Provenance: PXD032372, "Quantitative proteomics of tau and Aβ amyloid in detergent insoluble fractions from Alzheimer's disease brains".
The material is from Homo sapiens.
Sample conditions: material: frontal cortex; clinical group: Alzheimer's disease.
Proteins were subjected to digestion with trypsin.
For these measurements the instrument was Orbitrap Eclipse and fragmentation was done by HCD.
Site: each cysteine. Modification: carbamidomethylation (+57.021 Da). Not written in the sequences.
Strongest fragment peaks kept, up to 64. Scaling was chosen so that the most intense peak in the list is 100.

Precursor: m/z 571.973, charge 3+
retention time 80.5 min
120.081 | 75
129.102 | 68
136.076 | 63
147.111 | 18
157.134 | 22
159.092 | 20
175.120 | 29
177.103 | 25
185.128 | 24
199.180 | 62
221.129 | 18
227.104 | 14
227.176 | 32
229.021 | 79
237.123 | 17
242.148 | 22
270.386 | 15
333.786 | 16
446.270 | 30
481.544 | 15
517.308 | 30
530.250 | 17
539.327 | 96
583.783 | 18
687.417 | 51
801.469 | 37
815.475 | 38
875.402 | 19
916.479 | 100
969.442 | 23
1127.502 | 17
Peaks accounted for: 157.134 is a2; 175.120 is y1; 185.128 is b2; 242.148 is b3; 446.270 is y4; 517.308 is y5; 687.417 is y7; 815.475 is y8
Candidates:
#1 ALGVGGAGCGVQGLASLAR (0.90)
Modifications: only the fixed ones
Chemical formula: C71H124N24O23S
Calculated monoisotopic mass: 1712.8992 Da
Matched intensity: 22%
Bond coverage: 7 of 18
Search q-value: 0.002
Stretches of unproven order: A1-L2, V4-V11, G13-L14, S16-A18